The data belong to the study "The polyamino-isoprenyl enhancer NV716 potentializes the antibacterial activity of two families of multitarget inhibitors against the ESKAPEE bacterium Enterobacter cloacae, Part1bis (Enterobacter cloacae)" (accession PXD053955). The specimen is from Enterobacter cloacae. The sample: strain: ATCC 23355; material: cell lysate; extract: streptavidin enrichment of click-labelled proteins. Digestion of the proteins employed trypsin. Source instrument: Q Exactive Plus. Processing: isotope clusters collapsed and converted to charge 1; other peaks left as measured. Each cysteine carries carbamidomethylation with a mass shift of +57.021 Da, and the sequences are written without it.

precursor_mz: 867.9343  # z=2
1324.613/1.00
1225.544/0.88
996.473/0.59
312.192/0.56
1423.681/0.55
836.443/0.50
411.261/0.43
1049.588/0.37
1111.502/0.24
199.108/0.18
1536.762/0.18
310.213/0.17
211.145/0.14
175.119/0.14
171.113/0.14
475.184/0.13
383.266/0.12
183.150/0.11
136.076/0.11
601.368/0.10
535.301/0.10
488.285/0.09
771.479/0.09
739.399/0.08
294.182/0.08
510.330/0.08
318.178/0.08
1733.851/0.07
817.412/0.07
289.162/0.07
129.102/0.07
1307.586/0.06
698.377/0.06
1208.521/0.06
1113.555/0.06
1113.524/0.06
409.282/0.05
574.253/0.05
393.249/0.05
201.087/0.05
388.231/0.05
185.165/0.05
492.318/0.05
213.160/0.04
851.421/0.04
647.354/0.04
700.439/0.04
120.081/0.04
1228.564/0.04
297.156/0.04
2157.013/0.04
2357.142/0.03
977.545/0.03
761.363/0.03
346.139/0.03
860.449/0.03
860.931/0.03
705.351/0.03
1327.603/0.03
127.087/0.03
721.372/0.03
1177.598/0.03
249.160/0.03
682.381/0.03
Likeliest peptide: TPIVVNDCPGFFVNR (99%)
Modifications: only the fixed ones
Chemical formula: C78H119N21O22S
Calculated mass: 1733.8559 Da
Precursor mass error: -1.1 ppm
Cleavages seen: 12 of 14
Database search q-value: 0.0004
Stretches of unproven order: P9-F11
Ions assigned: immonium F at 120.081, a2 at 171.113, y1 at 175.119, PI-CO internal at 183.150, IV-CO internal at 185.165, b2 at 199.108, PI internal at 211.145, IV internal at 213.160, y2 at 289.162, b3-H2O at 294.182, PIV internal at 310.213, b3 at 312.192, a4 at 383.266, y3 at 388.231, b4-H2O at 393.249, PIVV internal at 409.282, b4 at 411.261, b5-H2O at 492.318, b5 at 510.330, y4 at 535.301, b7 at 739.399, y14++ at 817.412, y7 at 836.443, y9 at 1111.502, y10-NH3 at 1208.521, y10 at 1225.544, y11-NH3 at 1307.586, y11 at 1324.613, y12 at 1423.681, y13 at 1536.762